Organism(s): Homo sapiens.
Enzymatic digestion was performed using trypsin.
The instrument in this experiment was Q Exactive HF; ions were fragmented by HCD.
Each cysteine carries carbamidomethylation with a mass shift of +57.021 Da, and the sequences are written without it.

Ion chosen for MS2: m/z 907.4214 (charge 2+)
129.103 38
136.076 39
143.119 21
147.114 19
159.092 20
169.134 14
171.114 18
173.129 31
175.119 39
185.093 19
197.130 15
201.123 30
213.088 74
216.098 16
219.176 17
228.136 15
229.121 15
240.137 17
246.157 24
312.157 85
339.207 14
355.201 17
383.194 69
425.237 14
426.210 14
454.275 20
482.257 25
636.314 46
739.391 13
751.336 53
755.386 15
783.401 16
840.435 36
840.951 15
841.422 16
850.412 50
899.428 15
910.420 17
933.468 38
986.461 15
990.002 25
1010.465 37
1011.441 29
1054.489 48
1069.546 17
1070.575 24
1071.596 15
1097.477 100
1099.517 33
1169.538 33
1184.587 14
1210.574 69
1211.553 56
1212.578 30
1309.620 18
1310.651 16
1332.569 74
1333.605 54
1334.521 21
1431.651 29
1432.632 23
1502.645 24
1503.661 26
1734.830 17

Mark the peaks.
175.12 -> y1 +R, 910.42 -> y6, 1054.49 -> y8 +GS, 1332.57 -> y10 +YD, 1431.65 -> y11 +V, 1502.65 -> y12 +A, 213.09 -> b2 +PD, 312.16 -> b3 +V, 383.19 -> b4 +A, 482.26 -> b5 +V, 185.09 -> a2, 355.20 -> a4, 136.08 -> Imm-Y, 159.09 -> Imm-W, 1503.66 -> y12 iso1

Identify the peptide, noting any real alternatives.
PDVAVYDGSWSEWFR
Confidence: 99%

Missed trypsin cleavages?
No, none.

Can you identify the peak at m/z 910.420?
You are looking at y6 at m/z 910.420, which corresponds to the last 6 residues (WSEWFR), charge 1+.

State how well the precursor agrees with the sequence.
Calculated m/z: 907.4127; error: +9.6 ppm.